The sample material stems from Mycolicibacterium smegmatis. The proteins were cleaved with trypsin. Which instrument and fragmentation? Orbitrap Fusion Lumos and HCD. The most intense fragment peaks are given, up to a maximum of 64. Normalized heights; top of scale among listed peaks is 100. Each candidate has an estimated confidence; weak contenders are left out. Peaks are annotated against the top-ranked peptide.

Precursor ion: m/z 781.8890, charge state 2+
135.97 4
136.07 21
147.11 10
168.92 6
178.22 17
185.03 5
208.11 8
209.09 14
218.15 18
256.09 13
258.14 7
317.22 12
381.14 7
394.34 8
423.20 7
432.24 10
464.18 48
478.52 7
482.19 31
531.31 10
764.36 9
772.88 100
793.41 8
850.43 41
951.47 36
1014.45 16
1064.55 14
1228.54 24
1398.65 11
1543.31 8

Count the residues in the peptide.
The peptide has 15 residues.

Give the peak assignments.
y1	147.11
b2-H2O	208.11
b2-NH3	209.09
y2	218.15
y3	317.22
b4-NH3	381.14
y4	432.24
b5-NH3	482.19
y5	531.31
parent-H2O++	772.88
y7	793.41
y8	850.43
y9	951.47
b10-H2O	1014.45
y10	1064.55
b12-H2O	1228.54
b14-H2O	1398.65

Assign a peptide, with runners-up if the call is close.
  QPDGTLTGFDVDVAK (confident)